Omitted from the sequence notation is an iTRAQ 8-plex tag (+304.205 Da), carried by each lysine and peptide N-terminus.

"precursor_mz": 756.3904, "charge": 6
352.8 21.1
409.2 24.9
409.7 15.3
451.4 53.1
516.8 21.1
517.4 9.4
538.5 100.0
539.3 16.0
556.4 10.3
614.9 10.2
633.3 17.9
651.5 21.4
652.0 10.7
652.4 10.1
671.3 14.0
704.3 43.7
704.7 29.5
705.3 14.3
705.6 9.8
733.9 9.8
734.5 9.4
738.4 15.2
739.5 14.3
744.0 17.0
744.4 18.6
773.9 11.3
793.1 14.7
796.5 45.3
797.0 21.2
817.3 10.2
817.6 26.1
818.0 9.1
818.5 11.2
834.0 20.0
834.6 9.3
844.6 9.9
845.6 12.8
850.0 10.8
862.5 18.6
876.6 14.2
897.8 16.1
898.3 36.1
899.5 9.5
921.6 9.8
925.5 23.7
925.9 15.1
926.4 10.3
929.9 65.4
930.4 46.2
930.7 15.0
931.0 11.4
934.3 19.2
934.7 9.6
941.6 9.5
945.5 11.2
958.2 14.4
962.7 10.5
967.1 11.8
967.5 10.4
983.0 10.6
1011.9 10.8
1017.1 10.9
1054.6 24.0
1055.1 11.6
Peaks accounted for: 451.4 is y1, 538.5 is y2, 539.3 is y2 13C, 633.3 is b3, 651.5 is y3, 704.3 is b4, 817.6 is b5, 945.5 is b6
Top hit: VDNALQSGN[Deamidated]SQESVTEQDSKDSTYSLSSTLTLSK
Probability correct: 50%
Competing matches: VDNALQSGNSQESVTEQDSKDSTYSLSSTLTLSK selected as M+1 (prob. 20%); VDNALQSGNSQ[Deamidated]ESVTEQDSKDSTYSLSSTLTLSK (prob. 15%); another sequence or form (prob. 15%)
Either deamidation, or the instrument picked a heavier isotope.
Precursor neutral mass: 4532.299 Da

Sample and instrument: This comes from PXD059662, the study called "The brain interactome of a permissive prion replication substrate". Sample from Mus musculus. The study asks whether bank vole prion protein (BVPrP), a near-universal prion acceptor, has a different protein interaction network than mouse PrP in brain. Brains of knock-in mice expressing BVPrP, wild-type mice and PrP knockout controls were crosslinked in vivo by formaldehyde perfusion, PrP complexes were immunoprecipitated, and interactomes were compared by iTRAQ-labelled mass spectrometry. The sample: material: brain; treatment: in vivo formaldehyde crosslinking (transcardiac perfusion); extract: anti-PrP immunoprecipitation eluate (HuM-D18 Fab), tryptic peptides. The proteins underwent trypsin digestion. Precursors were fragmented using CID; instrument: Orbitrap Fusion. Low-resolution MS/MS; allow 0.5 m/z on fragment masses.